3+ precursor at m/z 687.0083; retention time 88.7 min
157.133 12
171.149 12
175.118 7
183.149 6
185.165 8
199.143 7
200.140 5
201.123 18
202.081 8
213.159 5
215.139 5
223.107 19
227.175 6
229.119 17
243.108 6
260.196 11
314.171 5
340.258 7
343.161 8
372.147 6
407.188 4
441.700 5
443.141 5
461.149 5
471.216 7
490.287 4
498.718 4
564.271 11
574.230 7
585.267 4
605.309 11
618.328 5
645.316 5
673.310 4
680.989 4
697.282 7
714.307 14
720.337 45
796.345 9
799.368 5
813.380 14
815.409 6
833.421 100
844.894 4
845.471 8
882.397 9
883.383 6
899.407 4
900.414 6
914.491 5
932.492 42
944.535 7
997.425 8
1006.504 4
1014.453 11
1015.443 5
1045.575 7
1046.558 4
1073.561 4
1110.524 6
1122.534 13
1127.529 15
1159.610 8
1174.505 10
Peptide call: VENQENVSNLVIDDTELK [very strong, 99%]
Modified residues: none
Error: -4.2 ppm
Explained intensity: 65%
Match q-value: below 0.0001
From protein: Adenylyl cyclase-associated protein (Cap1, G3HN88)
Residues: 330-347
Interpreted peaks:
y2 260.196
y4 490.287
y5 605.309
y6 720.337
y7 833.421
y8 932.492
y9 1045.575
y10 1159.610
b2 229.119
b3 343.161
b4 471.216
b6 714.307
b7 813.380
b8 900.414
b9 1014.453
b10 1127.529
y7-H2O 815.409
y8-H2O 914.491
b6-NH3 697.282
b7-NH3 796.345
b8-H2O 882.397
b8-NH3 883.383
b9-NH3 997.425
b10-NH3 1110.524
a2 201.123
int. LV-CO 185.165
int. SN 202.081
int. LV 213.159
int. NQ 243.108
int. DDTE 461.149

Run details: Sample species: Cricetulus griseus. Cells were lysed in RIPA buffer with sonication, then digested with trypsin by semi-automated SP3. Peptides were separated by nano C18 reversed-phase LC with a 150 min gradient and analysed by Orbitrap DDA (top 20 HCD) in positive mode. Recorded for this sample: strain: CHO-K1 (monoclonal antibody producing); material: cells; medium: SFM-II; treatment: temperature shift to 31 °C. The protein sample was treated with trypsin for digestion. The peptide ions were fragmented by HCD; the mass spectrometer was Orbitrap Eclipse.